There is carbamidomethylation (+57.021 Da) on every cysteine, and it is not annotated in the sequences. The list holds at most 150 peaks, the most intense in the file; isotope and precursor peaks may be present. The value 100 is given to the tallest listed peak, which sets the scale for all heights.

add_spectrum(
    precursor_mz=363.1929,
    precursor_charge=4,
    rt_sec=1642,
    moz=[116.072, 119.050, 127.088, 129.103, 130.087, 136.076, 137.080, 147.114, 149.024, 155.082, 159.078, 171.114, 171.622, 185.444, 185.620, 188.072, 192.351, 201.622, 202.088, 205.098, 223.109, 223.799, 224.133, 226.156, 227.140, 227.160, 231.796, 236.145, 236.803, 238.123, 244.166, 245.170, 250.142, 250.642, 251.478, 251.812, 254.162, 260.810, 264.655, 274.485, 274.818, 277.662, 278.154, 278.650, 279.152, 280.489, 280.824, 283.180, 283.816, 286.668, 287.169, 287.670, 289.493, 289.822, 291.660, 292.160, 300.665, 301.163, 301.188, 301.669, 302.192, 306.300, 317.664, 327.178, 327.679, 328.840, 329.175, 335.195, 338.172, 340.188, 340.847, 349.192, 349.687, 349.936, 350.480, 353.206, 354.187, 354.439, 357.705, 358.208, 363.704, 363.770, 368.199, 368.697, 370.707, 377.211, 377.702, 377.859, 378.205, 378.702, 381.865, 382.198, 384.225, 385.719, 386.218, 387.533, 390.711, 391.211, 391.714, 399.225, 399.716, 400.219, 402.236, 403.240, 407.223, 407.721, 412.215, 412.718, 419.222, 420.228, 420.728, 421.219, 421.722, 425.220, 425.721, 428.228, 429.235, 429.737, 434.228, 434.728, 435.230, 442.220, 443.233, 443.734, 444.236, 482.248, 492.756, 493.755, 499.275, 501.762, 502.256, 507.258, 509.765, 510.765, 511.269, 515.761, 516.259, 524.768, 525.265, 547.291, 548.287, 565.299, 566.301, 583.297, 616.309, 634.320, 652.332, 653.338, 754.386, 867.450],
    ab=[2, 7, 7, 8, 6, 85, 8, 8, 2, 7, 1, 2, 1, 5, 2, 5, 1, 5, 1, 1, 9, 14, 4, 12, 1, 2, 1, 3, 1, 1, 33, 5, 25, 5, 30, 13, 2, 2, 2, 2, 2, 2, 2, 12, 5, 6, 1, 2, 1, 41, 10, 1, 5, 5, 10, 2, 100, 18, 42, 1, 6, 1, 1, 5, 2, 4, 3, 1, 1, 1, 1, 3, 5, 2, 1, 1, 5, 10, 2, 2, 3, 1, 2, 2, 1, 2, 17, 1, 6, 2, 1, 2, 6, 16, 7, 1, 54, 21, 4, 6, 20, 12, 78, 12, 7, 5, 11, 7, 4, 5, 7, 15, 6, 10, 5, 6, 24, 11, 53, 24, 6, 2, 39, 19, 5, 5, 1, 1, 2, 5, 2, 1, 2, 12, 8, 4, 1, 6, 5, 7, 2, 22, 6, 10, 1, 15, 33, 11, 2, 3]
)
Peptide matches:
  RRGETPTSYTGPK	0.99
Chemical formula: C61H100N20O21
Monoisotopic mass: 1448.7372 Da
Explained intensity: 63%
Observed mass: 1448.742 Da
Fragment annotation:
147.11	y1+
244.17	y2+
301.19	y3+
402.24	y4+
201.62	y4++
565.30	y5+
652.33	y6+
185.62	b3++
499.28	b4+
250.14	b4++
300.67	b5++
349.19	b6++
399.72	b7++
443.23	b8++
524.77	b9++
129.10	y1-H2O+
130.09	y1-NH3+
226.16	y2-H2O+
227.14	y2-NH3+
283.18	y3-H2O+
384.23	y4-H2O+
547.29	y5-H2O+
634.32	y6-H2O+
317.66	y6-H2O++
353.21	b3-NH3+
482.25	b4-NH3+
583.30	b5-NH3+
291.66	b5-H2O++
340.19	b6-H2O++
390.71	b7-H2O++
867.45	b8-H2O+
434.23	b8-H2O++
515.76	b9-H2O++
127.09	internal GP-CO
155.08	internal GP
159.08	internal TG
136.08	Imm-Y
137.08	Imm-Y M+1
227.16	y2-H2O+ M+1
245.17	y2+ M+1
250.64	b4++ M+1
292.16	b5-H2O++ M+1
302.19	y3+ M+1
391.21	b7-H2O++ M+1
391.71	b7-H2O++ M+2
400.22	b7++ M+1
403.24	y4+ M+1
434.73	b8-H2O++ M+1
435.23	b8-H2O++ M+2
443.73	b8++ M+1
444.24	b8++ M+2
516.26	b9-H2O++ M+1
525.27	b9++ M+1
566.30	y5+ M+1
653.34	y6+ M+1

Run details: The sample was sourced from Homo sapiens. The proteins were cleaved with trypsin. Precursor fragmentation: HCD.